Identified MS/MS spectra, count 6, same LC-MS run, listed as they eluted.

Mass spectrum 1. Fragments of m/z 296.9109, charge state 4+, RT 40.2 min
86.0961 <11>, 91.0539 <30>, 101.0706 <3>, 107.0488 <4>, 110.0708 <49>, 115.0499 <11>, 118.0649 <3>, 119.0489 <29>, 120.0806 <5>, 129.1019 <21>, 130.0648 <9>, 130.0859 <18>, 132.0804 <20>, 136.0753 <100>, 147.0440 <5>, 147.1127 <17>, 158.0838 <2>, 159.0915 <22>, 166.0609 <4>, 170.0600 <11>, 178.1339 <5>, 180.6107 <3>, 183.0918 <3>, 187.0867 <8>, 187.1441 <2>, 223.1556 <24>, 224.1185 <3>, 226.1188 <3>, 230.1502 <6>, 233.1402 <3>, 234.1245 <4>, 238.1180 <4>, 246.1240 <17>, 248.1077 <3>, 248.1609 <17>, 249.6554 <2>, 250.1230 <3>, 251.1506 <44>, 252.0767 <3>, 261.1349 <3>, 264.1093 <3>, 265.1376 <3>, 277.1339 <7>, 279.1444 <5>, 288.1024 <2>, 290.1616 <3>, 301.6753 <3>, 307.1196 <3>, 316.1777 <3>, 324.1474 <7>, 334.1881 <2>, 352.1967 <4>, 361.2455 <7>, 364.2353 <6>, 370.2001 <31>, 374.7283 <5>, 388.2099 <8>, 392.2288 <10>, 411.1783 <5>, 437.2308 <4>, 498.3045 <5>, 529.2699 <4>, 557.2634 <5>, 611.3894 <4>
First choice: YSWHLHLTK, probability 0.99
Error: +0.6 ppm
Protein's organism: Toxoplasma gondii
Residues the ladder does not order: Y1-W3
Fragment matches:
136.0753 immonium Y
110.0708 immonium H
159.0915 immonium W
129.1019 y_1-H2O
130.0859 y_1-NH3
147.1127 y_1
248.1609 y_2
86.0961 immonium L/I
388.2099 int HLH
361.2455 y_3
364.2353 int LHL
230.1502 y_2-H2O
411.1783 int SWH
498.3045 y_4
374.7283 y_6 2+
611.3894 y_5
352.1967 int HLT
437.2308 int WHL
249.6554 y_4 2+
334.1881 int HLT-H2O

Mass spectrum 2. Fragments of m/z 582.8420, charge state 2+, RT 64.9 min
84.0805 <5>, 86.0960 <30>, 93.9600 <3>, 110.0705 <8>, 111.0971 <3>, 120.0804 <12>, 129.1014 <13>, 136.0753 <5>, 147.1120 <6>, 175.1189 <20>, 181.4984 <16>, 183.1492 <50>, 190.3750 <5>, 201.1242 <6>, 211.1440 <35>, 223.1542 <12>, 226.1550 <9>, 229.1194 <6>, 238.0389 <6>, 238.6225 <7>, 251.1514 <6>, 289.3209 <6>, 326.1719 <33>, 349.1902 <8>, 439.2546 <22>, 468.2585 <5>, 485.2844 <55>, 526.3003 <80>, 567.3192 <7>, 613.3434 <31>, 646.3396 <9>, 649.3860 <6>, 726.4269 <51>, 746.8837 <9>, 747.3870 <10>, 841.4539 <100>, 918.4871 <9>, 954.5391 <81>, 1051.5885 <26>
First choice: LPLDLQPNVR, probability 0.99
Error: +2.7 ppm
Protein's organism: Toxoplasma gondii
Residues the ladder does not order: P7-V9
Fragment matches:
841.4539 y_7
954.5391 y_8
526.3003 y_9 2+
485.2844 y_4
726.4269 y_6
183.1492 a_2
211.1440 b_2
326.1719 int PLD
613.3434 y_5
86.0960 immonium L/I
1051.5885 y_9
439.2546 b_4
175.1189 y_1
201.1242 int LD-CO
229.1194 int LD
468.2585 y_4-NH3

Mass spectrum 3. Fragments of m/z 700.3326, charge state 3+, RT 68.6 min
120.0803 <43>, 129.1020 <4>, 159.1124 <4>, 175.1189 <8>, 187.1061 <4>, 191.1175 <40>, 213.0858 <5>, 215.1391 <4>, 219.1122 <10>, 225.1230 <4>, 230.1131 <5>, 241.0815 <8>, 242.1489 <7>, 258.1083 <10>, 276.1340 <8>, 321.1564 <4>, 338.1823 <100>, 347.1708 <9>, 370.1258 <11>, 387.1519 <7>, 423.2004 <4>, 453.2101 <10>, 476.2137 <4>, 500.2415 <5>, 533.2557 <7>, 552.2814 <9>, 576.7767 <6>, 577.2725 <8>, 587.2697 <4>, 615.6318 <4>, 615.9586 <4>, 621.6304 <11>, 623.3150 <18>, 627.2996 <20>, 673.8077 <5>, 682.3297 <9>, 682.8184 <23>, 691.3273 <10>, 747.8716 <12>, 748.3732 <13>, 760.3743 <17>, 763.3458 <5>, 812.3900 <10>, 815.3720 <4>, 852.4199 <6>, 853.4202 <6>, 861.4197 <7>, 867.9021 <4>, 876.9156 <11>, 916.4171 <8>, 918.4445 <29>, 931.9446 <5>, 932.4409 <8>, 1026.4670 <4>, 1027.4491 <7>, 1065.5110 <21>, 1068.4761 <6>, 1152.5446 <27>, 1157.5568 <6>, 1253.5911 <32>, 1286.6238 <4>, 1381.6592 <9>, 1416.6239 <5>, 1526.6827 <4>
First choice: AFQEELQTSFGTHAVDYR, probability 0.99
Error: +0.2 ppm
Protein's organism: Toxoplasma gondii
Residues the ladder does not order: A1-F2
Fragment matches:
338.1823 y_2
120.0803 immonium F
191.1175 a_2
1253.5911 y_11
918.4445 y_8
1152.5446 y_10
682.8184 y_12-NH3 2+
1065.5110 y_9
627.2996 y_11 2+
623.3150 y_5
760.3743 y_6
748.3732 y_13 2+ M+1
747.8716 y_13 2+
876.9156 y_15 2+
219.1122 b_2
691.3273 y_12 2+
812.3900 y_14 2+
258.1083 int QE
453.2101 y_3
552.2814 y_4
1381.6592 y_12
347.1708 b_3
682.3297 y_12-H2O 2+
276.1340 int FQ
175.1189 y_1
932.4409 y_16-H2O 2+ M+1
861.4197 y_7
242.1489 int LQ
387.1519 int QEE
533.2557 y_9 2+
576.7767 y_10 2+
230.1131 int QT
931.9446 y_16-H2O 2+
867.9021 y_15-H2O 2+
476.2137 b_4
815.3720 b_15-NH3 2+
423.2004 int HAVD
321.1564 y_2-NH3

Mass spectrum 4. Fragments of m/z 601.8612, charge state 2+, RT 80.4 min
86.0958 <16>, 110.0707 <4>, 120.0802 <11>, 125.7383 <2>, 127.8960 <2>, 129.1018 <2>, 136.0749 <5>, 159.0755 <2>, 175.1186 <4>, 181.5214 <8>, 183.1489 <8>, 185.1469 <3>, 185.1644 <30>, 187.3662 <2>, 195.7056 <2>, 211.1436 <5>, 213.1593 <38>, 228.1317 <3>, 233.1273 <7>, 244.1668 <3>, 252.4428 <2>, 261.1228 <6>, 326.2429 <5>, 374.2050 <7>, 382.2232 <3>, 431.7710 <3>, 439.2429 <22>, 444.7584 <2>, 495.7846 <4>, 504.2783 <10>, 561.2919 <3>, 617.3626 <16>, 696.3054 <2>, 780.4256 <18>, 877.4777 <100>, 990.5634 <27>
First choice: VILPYLVTER, probability 0.99
Error: +0.7 ppm
Protein's organism: Toxoplasma gondii
Residues the ladder does not order: V1-I2, V7-E9
Fragment matches:
877.4777 y_7
213.1593 b_2
185.1644 a_2
990.5634 y_8
439.2429 y_7 2+
780.4256 y_6
617.3626 y_5
86.0958 immonium L/I
504.2783 y_4
183.1489 int LP-CO
374.2050 int LPY
233.1273 int PY-CO
261.1228 int PY
211.1436 int LP
136.0749 immonium Y
326.2429 b_3
495.7846 y_8 2+
175.1186 y_1

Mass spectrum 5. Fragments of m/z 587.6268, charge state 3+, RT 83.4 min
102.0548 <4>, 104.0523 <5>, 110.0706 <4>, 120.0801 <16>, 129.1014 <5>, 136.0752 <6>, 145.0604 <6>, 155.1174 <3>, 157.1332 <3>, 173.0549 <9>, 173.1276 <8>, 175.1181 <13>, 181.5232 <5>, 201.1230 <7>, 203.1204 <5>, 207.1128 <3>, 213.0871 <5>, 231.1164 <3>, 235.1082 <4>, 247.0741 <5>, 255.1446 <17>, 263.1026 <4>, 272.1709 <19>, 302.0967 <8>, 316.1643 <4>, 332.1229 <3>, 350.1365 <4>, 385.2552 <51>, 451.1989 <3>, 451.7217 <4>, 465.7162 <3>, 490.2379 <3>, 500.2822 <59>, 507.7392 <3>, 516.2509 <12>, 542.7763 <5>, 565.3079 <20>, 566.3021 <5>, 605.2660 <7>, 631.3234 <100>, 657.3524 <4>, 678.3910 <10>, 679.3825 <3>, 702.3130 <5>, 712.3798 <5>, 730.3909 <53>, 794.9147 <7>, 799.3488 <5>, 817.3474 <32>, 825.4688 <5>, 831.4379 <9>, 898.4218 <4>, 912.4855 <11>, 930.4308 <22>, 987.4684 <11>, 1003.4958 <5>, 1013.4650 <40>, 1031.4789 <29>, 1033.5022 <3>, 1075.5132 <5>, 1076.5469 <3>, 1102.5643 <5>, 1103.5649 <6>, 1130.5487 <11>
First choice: DGEFRPDLTVMDIPR, probability 0.99
Error: +1.3 ppm
Protein's organism: Toxoplasma gondii
Residues the ladder does not order: D1-G2, F4-R5
Fragment matches:
631.3234 y_5
500.2822 y_4
730.3909 y_6
385.2552 y_3
1013.4650 b_9-H2O
817.3474 b_7
1031.4789 b_9
930.4308 b_8
272.1709 y_2
255.1446 y_2-NH3
120.0801 immonium F
175.1181 y_1
1130.5487 b_10
831.4379 y_7
173.0549 b_2
173.1276 int TV-CO
302.0967 b_3
794.9147 y_13 2+
201.1230 int TV
605.2660 b_5
145.0604 a_2
712.3798 y_6-H2O
702.3130 b_6
203.1204 int VM-CO
104.0523 immonium M
247.0741 int MD
213.0871 int PD
102.0548 immonium E
316.1643 y_5 2+
465.7162 b_8 2+
490.2379 int GEFR
231.1164 int VM

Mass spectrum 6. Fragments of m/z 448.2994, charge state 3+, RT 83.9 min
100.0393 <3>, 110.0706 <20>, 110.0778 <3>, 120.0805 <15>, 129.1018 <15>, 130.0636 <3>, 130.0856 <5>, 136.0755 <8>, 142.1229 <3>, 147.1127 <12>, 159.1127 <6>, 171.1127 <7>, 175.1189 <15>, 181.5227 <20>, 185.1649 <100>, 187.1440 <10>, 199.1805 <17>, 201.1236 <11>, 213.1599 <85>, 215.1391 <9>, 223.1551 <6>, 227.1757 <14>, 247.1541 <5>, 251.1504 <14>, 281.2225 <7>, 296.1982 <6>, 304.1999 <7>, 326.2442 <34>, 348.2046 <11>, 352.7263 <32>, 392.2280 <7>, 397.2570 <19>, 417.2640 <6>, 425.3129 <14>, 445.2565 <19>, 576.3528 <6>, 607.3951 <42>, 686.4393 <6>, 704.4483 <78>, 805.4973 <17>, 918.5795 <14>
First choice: VLIVLTPPLHLK, probability 0.99
Error: +1.2 ppm
Protein's organism: Toxoplasma gondii
Residues the ladder does not order: V1-L2, P8-L9, H10-L11
Fragment matches:
185.1649 a_2
213.1599 b_2
704.4483 y_6
607.3951 y_5
326.2442 b_3
352.7263 y_6 2+
110.0706 immonium H
445.2565 int PPLH
397.2570 y_3
805.4973 y_7
199.1805 int LI-CO
129.1018 y_1-H2O
425.3129 b_4
251.1504 int LH
227.1757 int LI
918.5795 y_8
147.1127 y_1
348.2046 int PLH
187.1440 int LT-CO
215.1391 int LT
304.1999 y_5 2+
223.1551 int LH-CO
130.0856 y_1-NH3

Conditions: Sample from Toxoplasma gondii ME49. Recorded for this sample: strain: ME49; extract: in-gel tryptic digest. Proteins were subjected to digestion with trypsin. The spectra were recorded on Orbitrap Eclipse.